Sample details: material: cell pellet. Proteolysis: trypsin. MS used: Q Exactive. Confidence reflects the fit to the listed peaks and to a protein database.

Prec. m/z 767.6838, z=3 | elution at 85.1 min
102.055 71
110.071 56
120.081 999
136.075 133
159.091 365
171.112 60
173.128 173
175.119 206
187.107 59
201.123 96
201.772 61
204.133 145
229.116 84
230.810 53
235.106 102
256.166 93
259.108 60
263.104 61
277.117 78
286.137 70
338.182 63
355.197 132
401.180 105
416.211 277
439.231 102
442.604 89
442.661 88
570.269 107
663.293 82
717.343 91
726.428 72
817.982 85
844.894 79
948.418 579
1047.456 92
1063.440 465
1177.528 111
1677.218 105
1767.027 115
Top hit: ETGLDFVEFSLDGSSFMTYR - 90%
PTMs: none | Formula: C103H149N23O35S | Precursor mass error: -0.5 ppm | Share of listed intensity explained: 63% | Bond coverage: 8 of 19 | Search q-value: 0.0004 | Protein match: Cadherin domain-containing protein (HMPREF9195_00103, A0AA87THL0) | Neutral mass: 2300.030 Da | Order not fixed by the main ion series: E1-F6, V7-L11, G13-S15
Labelled peaks: 102.055 a1, 120.081 imm. F, 136.075 imm. Y, 171.112 internal GL, 173.128 internal SL-CO, 175.119 y1, 201.123 internal SL, 229.116 internal LD, 235.106 internal FS, 259.108 internal EF-H2O, 263.104 internal DF, 277.117 internal EF, 286.137 internal GLD, 338.182 y2, 439.231 y3, 570.269 y4, 663.293 b6, 717.343 y5, 948.418 y8, 1063.440 y9